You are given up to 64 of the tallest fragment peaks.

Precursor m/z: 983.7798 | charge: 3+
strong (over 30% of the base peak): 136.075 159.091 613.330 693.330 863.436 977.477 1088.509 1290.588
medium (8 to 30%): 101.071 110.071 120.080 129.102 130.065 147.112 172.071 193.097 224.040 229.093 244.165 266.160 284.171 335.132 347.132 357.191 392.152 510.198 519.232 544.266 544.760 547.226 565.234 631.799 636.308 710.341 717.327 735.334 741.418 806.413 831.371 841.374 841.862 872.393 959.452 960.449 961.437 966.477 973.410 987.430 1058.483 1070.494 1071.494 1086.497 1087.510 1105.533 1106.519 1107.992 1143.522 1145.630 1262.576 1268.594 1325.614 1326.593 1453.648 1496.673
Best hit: LGWSQYHDVGFYGNGYQNGIGN(-17.03)GPTHK
Probability correct: 70%
Other candidates: -
Measured neutral mass: 2948.318 Da
Fragment assignments:
136.075: imm Y
693.330: y7
159.091: imm W
977.477: y10
863.436: y9
1088.509: y11-NH3
1290.588: b11
1105.533: y11
960.449: y10-NH3
1086.497: b9
987.430: b8
120.080: imm F
544.760: y11-NH3²⁺
806.413: y8
284.171: y2
1143.522: b10
110.071: imm H
1453.648: b12
147.112: y1
1325.614: y13
841.374: b15²⁺
1268.594: y12
1496.673: y15
392.152: int YGNG
101.071: imm Q
335.132: int YGN
872.393: b7
129.102: y1-H2O
636.308: y6
357.191: b3
172.071: int GN
544.266: y11-H2O²⁺
565.234: int WSQY
1107.992: y21²⁺
717.327: b6-H2O
229.093: int GNG
266.160: y2-H2O

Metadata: Digestion of the proteins employed trypsin. Data were collected on Q Exactive HF.